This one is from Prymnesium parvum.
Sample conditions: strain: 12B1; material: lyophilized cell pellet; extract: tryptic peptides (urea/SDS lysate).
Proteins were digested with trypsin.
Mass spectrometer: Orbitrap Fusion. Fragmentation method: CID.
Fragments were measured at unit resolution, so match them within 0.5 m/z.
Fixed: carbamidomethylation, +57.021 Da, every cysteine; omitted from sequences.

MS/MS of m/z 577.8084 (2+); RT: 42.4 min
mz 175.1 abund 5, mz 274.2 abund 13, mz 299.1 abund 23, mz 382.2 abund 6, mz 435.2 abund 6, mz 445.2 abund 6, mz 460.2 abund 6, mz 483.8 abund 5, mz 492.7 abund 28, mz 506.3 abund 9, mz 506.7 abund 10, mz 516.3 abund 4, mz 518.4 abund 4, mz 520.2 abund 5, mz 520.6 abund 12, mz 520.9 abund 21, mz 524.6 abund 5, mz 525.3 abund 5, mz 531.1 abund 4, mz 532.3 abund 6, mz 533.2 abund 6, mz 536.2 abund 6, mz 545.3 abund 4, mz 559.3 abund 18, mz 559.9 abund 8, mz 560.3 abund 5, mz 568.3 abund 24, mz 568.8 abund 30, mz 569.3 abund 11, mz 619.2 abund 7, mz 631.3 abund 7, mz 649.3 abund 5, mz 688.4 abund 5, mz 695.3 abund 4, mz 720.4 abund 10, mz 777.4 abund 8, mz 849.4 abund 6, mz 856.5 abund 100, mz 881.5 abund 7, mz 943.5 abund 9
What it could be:
* VAQPAEVADVR (confidence 0.99)
Mass error: -6.0 ppm; Source protein: molybdopterin molybdotransferase (AB1Y20_006178, A0AB34J1X6); Taxon: Prymnesium parvum; Order taken from the database: V1-A2, P4-A5, A8-D9
Peak assignments:
mz 175.1 abund 5 (y1), mz 274.2 abund 13 (y2), mz 299.1 abund 23 (b3), mz 382.2 abund 6 (?), mz 435.2 abund 6 (?), mz 445.2 abund 6 (?), mz 460.2 abund 6 (y4), mz 483.8 abund 5 (?), mz 492.7 abund 28 (y9++), mz 506.3 abund 9 (?), mz 506.7 abund 10 (?), mz 516.3 abund 4 (?), mz 518.4 abund 4 (?), mz 520.2 abund 5 (?), mz 520.6 abund 12 (?), mz 520.9 abund 21 (?), mz 524.6 abund 5 (?), mz 525.3 abund 5 (?), mz 531.1 abund 4 (?), mz 532.3 abund 6 (?), mz 533.2 abund 6 (?), mz 536.2 abund 6 (?), mz 545.3 abund 4 (?), mz 559.3 abund 18 (y5), mz 559.9 abund 8 (?), mz 560.3 abund 5 (?), mz 568.3 abund 24 (?), mz 568.8 abund 30 (prec-H2O++), mz 569.3 abund 11 (?), mz 619.2 abund 7 (?), mz 631.3 abund 7 (?), mz 649.3 abund 5 (?), mz 688.4 abund 5 (y6), mz 695.3 abund 4 (b7), mz 720.4 abund 10 (?), mz 777.4 abund 8 (?), mz 849.4 abund 6 (?), mz 856.5 abund 100 (y8), mz 881.5 abund 7 (b9), mz 943.5 abund 9 (?)